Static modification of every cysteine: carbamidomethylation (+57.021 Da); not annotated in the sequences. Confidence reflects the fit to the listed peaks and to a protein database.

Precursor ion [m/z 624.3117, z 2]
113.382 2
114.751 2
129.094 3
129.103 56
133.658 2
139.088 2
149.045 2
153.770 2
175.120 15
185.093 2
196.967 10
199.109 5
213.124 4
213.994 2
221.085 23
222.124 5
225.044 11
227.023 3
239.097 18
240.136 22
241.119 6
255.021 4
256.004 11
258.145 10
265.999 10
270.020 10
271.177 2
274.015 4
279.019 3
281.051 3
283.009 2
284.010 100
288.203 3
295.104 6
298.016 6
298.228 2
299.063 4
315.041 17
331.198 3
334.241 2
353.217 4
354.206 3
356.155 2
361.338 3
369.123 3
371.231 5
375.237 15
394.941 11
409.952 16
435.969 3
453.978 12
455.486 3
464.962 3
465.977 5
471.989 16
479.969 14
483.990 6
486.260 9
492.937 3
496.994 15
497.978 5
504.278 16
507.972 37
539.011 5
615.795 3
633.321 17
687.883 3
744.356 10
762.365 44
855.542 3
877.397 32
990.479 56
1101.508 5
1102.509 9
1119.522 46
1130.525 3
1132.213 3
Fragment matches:
ion	m/z
y1 +R	175.120
y2 +I	288.203
y3 +S	375.237
y4 +E	504.278
y5 +E	633.321
y6 +E	762.365
y7 +D	877.397
y8 +L	990.479
y9 +E	1119.522
b2 +KE	258.145
b3 +L	371.231
b4 +D	486.260
y2-NH3	271.177
y6-H2O	744.356
y9-H2O	1101.508
b2-H2O	240.136
b2-NH3	241.119
b3-H2O	353.217
b3-NH3	354.206
p-NH3^2+	615.795
Leading candidate: KELDEEESIR
Confidence in the match: 99%
Formula: C51H86N14O22
Backbone bonds with an ion: 9 of 9
Precursor neutral mass: 1246.609 Da
Order not fixed by the main ion series: none

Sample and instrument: Taxonomy: Homo sapiens. Enzyme used for proteolysis: trypsin. Acquired with HCD fragmentation.